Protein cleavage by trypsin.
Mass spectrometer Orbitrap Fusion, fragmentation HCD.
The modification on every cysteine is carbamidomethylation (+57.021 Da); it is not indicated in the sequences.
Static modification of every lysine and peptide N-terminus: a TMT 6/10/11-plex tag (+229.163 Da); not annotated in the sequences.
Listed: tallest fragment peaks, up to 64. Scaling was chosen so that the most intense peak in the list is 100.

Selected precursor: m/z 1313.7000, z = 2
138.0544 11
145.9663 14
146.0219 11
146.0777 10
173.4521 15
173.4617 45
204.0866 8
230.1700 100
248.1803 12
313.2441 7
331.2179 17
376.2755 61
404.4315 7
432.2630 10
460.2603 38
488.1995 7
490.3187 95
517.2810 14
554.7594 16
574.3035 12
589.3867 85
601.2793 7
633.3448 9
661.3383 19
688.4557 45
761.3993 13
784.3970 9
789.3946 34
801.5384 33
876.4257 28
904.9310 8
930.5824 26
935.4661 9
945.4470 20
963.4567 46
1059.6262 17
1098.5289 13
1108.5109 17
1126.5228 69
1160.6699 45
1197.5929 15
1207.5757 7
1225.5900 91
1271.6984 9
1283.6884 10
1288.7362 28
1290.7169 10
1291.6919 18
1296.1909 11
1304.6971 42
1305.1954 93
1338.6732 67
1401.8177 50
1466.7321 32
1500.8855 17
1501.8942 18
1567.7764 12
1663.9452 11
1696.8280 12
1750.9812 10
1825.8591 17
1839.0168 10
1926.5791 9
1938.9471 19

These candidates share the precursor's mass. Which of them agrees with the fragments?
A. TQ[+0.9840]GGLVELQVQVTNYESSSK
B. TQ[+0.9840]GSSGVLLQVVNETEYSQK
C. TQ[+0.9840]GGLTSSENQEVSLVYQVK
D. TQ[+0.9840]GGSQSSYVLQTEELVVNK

It is D, TQ[+0.9840]GGSQSSYVLQTEELVVNK.

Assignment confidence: almost certain
Labelled peaks:
m/z 230.1700: whole tag
m/z 490.3187: y2
m/z 1305.1954: p-NH3++
m/z 1225.5900: b10
m/z 589.3867: y3
m/z 1126.5228: b9
m/z 1338.6732: b11
m/z 376.2755: y1
m/z 1401.8177: y10
m/z 963.4567: b8
m/z 688.4557: y4
m/z 1160.6699: y8
m/z 1304.6971: p-H2O++
m/z 460.2603: b2
m/z 789.3946: b6
m/z 801.5384: y5
m/z 1466.7321: b12
m/z 876.4257: b7
m/z 1288.7362: y9
m/z 930.5824: y6
m/z 945.4470: b8-H2O
m/z 661.3383: b5
m/z 1938.9471: b16
m/z 1501.8942: y11 iso1
m/z 331.2179: b1
m/z 1825.8591: b15
m/z 1500.8855: y11
m/z 1108.5109: b9-H2O
m/z 1059.6262: y7
m/z 1197.5929: a10
m/z 517.2810: b3
m/z 1098.5289: a9
m/z 761.3993: a6
m/z 1696.8280: b14
m/z 574.3035: b4
m/z 1567.7764: b13
m/z 1663.9452: y12
m/z 432.2630: a2
m/z 1750.9812: y13
m/z 633.3448: a5
m/z 1271.6984: y9-NH3
m/z 935.4661: a8
m/z 488.1995: internal-QTEE
m/z 1207.5757: b10-H2O